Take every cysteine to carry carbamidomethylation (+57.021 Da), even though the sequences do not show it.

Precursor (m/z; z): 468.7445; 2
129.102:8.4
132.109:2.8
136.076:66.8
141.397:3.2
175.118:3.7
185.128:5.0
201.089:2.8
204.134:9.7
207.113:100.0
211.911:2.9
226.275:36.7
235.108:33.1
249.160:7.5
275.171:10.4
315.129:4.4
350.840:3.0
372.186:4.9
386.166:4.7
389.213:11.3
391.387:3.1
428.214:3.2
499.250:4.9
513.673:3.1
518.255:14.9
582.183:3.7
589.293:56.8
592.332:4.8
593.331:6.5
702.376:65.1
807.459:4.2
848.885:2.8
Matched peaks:
m/z 204.134: y2 +GK
m/z 275.171: y3 +A
m/z 389.213: y4 +N
m/z 518.255: y5 +E
m/z 589.293: y6 +A
m/z 702.376: y7 +L
m/z 235.108: b2 +AY
m/z 129.102: y1-H2O
m/z 372.186: y4-NH3
m/z 207.113: a2
m/z 185.128: int LA
m/z 315.129: int AEN
m/z 386.166: int AENA
m/z 428.214: int LAEN
m/z 136.076: imm Y
Matches:
  AYLAENAGK, probability 0.99
Mods: none
Precursor mass error: +3.4 ppm
Explained intensity: 81%
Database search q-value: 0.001
Protein match: Large ribosomal subunit protein bL28c (CHLRE_06g265800v5, A8HWS8)
Species: Chlamydomonas reinhardtii
Neutral mass: 935.474 Da
Order taken from the database: A1-Y2, G8-K9

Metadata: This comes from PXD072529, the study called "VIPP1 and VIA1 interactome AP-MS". The study covers Synechocystis sp. PCC 6803 and Chlamydomonas reinhardtii. Sample details: extract: co-immunoprecipitation eluate, in-gel trypsin digest. Digestion: trypsin. The technique used to fragment the peptides was HCD.